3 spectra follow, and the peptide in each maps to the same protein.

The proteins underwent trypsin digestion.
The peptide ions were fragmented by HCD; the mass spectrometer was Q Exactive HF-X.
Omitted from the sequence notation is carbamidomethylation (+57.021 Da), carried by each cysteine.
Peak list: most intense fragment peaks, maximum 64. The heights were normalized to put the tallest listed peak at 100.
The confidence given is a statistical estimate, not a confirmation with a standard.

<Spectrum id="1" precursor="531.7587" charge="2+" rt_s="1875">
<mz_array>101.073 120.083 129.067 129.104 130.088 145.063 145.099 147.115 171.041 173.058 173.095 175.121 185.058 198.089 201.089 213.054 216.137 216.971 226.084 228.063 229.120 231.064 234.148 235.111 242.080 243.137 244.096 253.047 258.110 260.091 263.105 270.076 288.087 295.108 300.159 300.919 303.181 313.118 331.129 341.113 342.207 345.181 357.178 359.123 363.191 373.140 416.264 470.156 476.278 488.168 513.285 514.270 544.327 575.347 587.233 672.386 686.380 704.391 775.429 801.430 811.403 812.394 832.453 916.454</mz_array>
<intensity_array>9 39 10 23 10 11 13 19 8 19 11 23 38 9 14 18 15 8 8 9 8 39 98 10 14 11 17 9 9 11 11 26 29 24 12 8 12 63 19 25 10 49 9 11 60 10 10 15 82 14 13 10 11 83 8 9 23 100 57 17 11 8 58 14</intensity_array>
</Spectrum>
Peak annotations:
147.115  y1+ +K
234.148  y2+ +S
363.191  y3+ +E
476.278  y4+ +I
575.347  y5+ +V
704.391  y6+ +E
775.429  y7+ +A
832.453  y8+ +G
231.064  b2+ +DN[Deamidated]
288.087  b3+ +G
359.123  b4+ +A
488.168  b5+ +E
587.233  b6+ +V
129.104  y1-H2O+
130.088  y1-NH3+
216.137  y2-H2O+
345.181  y3-H2O+
686.380  y6-H2O+
213.054  b2-H2O+
270.076  b3-H2O+
341.113  b4-H2O+
470.156  b5-H2O+
260.091  a3+
331.129  a4+
101.073  int. GA-CO
129.067  int. GA
145.063  int. N[Deamidated]G-CO
173.058  int. N[Deamidated]G
173.095  int. AE-CO
201.089  int. AE
229.120  int. EV
243.137  int. IE
244.096  int. N[Deamidated]GA
258.110  int. GAE
300.159  int. AEV
342.207  int. EVI
357.178  int. GAEV
373.140  int. N[Deamidated]GAE
Proposed sequence: DN[Deamidated]GAEVIESK, 0.95

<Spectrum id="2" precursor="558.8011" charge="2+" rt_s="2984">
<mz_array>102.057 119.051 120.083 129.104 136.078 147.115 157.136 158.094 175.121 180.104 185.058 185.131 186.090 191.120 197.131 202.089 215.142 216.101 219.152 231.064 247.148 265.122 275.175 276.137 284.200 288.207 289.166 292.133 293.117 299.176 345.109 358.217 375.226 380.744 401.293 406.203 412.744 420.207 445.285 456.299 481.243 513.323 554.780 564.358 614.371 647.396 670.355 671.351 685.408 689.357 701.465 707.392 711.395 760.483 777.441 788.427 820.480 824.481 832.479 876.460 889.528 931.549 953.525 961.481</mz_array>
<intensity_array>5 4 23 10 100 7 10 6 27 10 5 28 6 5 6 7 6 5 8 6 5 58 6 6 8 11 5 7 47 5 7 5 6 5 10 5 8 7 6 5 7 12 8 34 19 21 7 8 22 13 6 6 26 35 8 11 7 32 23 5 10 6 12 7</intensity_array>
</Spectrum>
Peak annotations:
175.121  y1+ +R
288.207  y2+ +I
401.293  y3+ +I
564.358  y4+ +Y
711.395  y5+ +M[Oxidation]
824.481  y6+ +I
412.744  y6++
953.525  y7+ +E
293.117  b2+ +YE
406.203  b3+ +I
158.094  y1-NH3+
647.396  y5-CH4SO+
760.483  y6-CH4SO+
380.744  y6-CH4SO++
889.528  y7-CH4SO+
265.122  a2+
102.057  E immonium
136.078  Y immonium
Proposed sequence: YEIM[Oxidation]YIIR, 0.99

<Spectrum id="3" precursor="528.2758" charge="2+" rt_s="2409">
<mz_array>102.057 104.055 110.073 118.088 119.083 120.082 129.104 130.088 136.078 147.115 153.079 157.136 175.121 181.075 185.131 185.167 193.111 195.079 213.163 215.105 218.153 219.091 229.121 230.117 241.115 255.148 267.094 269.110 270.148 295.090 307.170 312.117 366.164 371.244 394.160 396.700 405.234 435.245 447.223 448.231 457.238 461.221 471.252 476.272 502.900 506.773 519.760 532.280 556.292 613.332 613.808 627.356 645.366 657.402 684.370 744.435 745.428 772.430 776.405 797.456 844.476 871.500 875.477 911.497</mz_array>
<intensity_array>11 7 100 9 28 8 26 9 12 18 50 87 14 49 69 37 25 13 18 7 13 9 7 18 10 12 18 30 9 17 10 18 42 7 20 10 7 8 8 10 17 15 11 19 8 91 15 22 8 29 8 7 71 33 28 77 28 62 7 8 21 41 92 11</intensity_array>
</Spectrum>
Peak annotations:
118.088  y1+ +V
532.280  y4+ +REE
645.366  y5+ +I
744.435  y6+ +V
875.477  y7+ +M
181.075  b1+ +[Carbamyl]-H
312.117  b2+ +M
229.121  y2-H2O+
627.356  y5-H2O+
396.700  b6-NH3++
461.221  b7-NH3++
153.079  a1+
519.760  precursor-NH3++
102.057  E immonium
104.055  M immonium
110.073  H immonium
Proposed sequence: [Carbamyl]-HMVIREEV, 0.90

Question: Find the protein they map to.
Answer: Small ribosomal subunit protein bS6 (rpsF, A0A2R8A4M3, Carnobacterium divergens).

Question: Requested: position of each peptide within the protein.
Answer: YEIMYIIR (7-14), DNGAEVIESK (35-44), HMVIREEV (92-99).

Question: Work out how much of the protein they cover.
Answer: 26 of 99 amino acid residues (26%).